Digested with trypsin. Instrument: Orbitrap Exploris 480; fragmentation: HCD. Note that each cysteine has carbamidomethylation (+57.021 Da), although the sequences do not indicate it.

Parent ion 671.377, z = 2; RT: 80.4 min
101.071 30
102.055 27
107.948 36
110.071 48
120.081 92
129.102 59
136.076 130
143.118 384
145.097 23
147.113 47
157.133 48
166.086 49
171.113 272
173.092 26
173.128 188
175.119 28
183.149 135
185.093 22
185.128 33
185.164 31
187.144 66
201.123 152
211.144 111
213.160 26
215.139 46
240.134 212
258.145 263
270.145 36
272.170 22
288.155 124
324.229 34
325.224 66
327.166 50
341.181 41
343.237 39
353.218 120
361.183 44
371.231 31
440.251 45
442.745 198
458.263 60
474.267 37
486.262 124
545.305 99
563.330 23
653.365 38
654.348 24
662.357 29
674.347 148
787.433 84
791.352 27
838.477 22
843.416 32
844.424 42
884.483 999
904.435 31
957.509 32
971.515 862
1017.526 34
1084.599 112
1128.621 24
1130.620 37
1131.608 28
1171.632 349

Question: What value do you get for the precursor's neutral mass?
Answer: 1340.739 Da, calculated as (m/z − 1.00728) × 2.

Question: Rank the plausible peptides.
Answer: AVSISPIEALRAD
Confidence in the match: probable, 90%

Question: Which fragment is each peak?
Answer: 102.055 imm E; 143.118 a2; 157.133 internal-AL-CO; 171.113 b2; 173.128 internal-SI-CO; 183.149 internal-PI-CO; 185.093 internal-SP; 185.128 internal-AL; 201.123 internal-SI; 211.144 internal-PI; 240.134 b3-H2O; 258.145 b3; 270.145 internal-SIS-H2O; 288.155 internal-SIS; 353.218 b4-H2O; 361.183 y3; 371.231 b4; 440.251 b5-H2O; 442.745 y8^2+; 458.263 b5; 474.267 y4; 486.262 y9^2+; 545.305 y5; 674.347 y6; 787.433 y7; 884.483 y8; 971.515 y9; 1084.599 y10; 1171.632 y11

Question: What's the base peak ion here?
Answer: m/z 884.483 corresponds to y8, i.e. the last 8 residues (PIEALRAD), charge 1+.

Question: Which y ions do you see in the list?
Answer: y3, y4, y5, y6, y7, y8, y9, y10 and y11.